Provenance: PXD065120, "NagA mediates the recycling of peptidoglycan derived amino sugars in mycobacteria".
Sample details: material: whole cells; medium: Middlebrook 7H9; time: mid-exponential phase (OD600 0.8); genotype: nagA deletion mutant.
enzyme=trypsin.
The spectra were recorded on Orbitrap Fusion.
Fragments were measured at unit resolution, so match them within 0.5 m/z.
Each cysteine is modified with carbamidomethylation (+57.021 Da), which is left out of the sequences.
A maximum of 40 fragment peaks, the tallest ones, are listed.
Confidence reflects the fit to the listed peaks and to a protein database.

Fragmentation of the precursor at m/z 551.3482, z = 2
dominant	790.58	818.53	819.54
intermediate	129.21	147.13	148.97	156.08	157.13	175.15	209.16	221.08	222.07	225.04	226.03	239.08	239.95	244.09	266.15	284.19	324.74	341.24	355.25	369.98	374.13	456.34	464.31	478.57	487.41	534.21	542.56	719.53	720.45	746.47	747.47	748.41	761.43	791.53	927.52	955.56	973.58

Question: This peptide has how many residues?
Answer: 10 residues in total.

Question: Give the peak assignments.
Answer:
* 147.13 = y1
* 284.19 = y2
* 355.25 = y3
* 761.43 = y7
* 341.24 = b3
* 324.74 = b6++
* 747.47 = b7
* 818.53 = b8
* 955.56 = b9
* 129.21 = y1-H2O
* 266.15 = y2-H2O
* 719.53 = a7
* 790.58 = a8
* 927.52 = a9
* 542.56 = parent-H2O++
* 748.41 = b7 isotope
* 819.54 = b8 isotope

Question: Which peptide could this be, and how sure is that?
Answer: ALRPLPVAHK (99%)

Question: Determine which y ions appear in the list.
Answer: y1, y2, y3 and y7.

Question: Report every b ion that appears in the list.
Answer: b3, b6, b7, b8 and b9.

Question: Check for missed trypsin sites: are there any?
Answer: It has none.

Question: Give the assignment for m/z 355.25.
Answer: The peak at m/z 355.25 is assigned to y3, which represents the last 3 residues (AHK), charge 1+.